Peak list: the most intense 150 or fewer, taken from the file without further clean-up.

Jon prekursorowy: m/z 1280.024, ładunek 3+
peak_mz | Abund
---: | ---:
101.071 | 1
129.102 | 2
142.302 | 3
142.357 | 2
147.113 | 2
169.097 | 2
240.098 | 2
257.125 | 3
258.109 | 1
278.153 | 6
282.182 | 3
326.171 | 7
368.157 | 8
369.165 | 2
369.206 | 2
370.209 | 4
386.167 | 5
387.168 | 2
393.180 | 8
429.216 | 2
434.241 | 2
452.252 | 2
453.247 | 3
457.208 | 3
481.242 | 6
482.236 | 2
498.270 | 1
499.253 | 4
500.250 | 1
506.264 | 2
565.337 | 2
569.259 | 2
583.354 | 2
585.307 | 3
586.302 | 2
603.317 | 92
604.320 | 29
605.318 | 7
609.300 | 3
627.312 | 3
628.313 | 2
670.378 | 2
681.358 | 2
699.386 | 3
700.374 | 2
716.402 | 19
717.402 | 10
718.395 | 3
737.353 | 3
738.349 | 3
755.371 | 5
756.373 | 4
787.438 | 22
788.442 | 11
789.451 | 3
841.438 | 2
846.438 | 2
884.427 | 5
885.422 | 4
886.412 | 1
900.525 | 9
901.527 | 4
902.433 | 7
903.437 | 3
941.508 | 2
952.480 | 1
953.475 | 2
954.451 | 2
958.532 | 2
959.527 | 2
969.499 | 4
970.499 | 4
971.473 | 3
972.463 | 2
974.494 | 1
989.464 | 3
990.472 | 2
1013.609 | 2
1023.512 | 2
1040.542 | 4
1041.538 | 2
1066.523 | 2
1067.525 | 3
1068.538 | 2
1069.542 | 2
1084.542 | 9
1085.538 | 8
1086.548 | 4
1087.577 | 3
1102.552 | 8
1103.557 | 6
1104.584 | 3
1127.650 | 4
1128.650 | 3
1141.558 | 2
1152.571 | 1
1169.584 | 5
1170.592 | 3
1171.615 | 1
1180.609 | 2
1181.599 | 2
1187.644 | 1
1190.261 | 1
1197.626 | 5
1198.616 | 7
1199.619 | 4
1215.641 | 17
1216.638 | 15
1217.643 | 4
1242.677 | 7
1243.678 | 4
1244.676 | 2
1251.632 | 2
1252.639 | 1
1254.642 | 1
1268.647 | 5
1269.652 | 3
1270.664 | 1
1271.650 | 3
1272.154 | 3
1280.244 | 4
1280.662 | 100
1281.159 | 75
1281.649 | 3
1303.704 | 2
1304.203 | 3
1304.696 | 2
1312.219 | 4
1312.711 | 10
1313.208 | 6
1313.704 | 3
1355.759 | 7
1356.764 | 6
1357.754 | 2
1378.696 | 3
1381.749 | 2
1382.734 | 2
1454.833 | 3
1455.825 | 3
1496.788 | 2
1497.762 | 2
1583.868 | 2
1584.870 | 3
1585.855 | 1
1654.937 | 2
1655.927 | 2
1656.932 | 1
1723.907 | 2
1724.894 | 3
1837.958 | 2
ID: EQQIQQFSLIPALSTLSGNQAEVLDNLIALPLDMK
Estimated probability: 90%
Modified residues: none
Molecular formula: C170H281N43O55S
Calculated monoisotopic mass: 3837.0234 Da
Bonds covered: 23 of 34
Species: Akkermansia muciniphila
Neutral mass: 3837.050 Da
Stretches of unproven order: E1-Q2, P11-L13, S14-E22
Labelled peaks: Imm-Q = 101.071 | y1-H2O = 129.102 | y1 = 147.113 | PA internal = 169.097 | b2-H2O = 240.098 | QQ internal = 257.125 | b2 = 258.109 | y2 = 278.153 | IPA internal = 282.182 | PLD internal = 326.171 | b3-H2O = 368.157 | QQI internal = 370.209 | b3 = 386.167 | b3 isotope = 387.168 | y3 = 393.180 | b4-H2O = 481.242 | QQIQ internal = 498.270 | b4 = 499.253 | y4 = 506.264 | y5-H2O = 585.307 | y5 = 603.317 | y5 isotope = 604.320 | y5 2nd isotope = 605.318 | b5-H2O = 609.300 | b5 = 627.312 | b5 isotope = 628.313 | y6 = 716.402 | y6 isotope = 717.402 | b6-H2O = 737.353 | b6-NH3 = 738.349 | b6 = 755.371 | b6 isotope = 756.373 | y7 = 787.438 | y7 isotope = 788.442 | y7 2nd isotope = 789.451 | b7-H2O = 884.427 | b7-H2O isotope = 885.422 | y8 = 900.525 | y8 isotope = 901.527 | b7 = 902.433 | b7 isotope = 903.437 | b8 = 989.464 | b8 isotope = 990.472 | y9 = 1013.609 | b9-H2O = 1084.542 | b9-H2O isotope = 1085.538 | b9-H2O 2nd isotope = 1086.548 | b9 = 1102.552 | b9 isotope = 1103.557 | y10 = 1127.650 | y10 isotope = 1128.650 | y22++ = 1171.615 | a10 = 1187.644 | b10-H2O = 1197.626 | b10-NH3 = 1198.616 | b10-NH3 isotope = 1199.619 | b10 = 1215.641 | b10 isotope = 1216.638 | b10 2nd isotope = 1217.643 | y11 = 1242.677 | y11 isotope = 1243.678 | y11 2nd isotope = 1244.676 | y25-NH3++ = 1303.704 | y25-NH3++ isotope = 1304.203 | y25-NH3++ 2nd isotope = 1304.696 | y25++ = 1312.219 | y25++ isotope = 1312.711 | y25++ 2nd isotope = 1313.208 | y25++ 3rd isotope = 1313.704 | y12 = 1355.759 | y12 isotope = 1356.764 | y13 = 1454.833 | y13 isotope = 1455.825

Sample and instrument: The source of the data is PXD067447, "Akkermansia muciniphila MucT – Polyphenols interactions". Organism(s): Akkermansia muciniphila ATCC BAA-835. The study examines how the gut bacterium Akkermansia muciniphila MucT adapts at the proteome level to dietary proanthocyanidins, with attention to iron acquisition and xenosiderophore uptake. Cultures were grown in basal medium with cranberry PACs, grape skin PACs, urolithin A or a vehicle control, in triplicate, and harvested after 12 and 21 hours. Digestion was done with trypsin. For these measurements the instrument was Orbitrap Exploris 480 and fragmentation was done by HCD.